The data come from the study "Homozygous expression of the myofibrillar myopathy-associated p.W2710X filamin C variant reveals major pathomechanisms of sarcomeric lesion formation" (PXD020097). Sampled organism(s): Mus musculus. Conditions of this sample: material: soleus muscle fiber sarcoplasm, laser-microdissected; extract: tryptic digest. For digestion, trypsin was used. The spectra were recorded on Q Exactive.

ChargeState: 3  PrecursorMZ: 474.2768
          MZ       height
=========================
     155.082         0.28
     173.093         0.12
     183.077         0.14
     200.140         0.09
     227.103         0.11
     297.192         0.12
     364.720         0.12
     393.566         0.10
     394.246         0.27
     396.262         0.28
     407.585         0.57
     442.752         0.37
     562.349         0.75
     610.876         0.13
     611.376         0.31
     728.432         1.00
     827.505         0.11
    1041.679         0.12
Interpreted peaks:
728.432  y6
364.720  y6(2+)
827.505  y7 +V
562.349  y10(2+) +PAK
610.876  y11(2+) +P
407.585  y11(3+)
183.077  b2-H2O
173.093  a2
200.140  AK internal
227.103  PE internal
297.192  PAK internal
394.246  PPAK internal
396.262  PAKV internal
Interpretation: EAPPAKVPEVQKK
Assignment confidence: highly likely
Modifications: none; Molecular formula: C64H109N17O19; Matched intensity: 76%; Cleavages seen: 4 of 12; Precursor neutral mass: 1419.809 Da; Order not shown by the fragments: E1-A2, P4-K6, P8-K13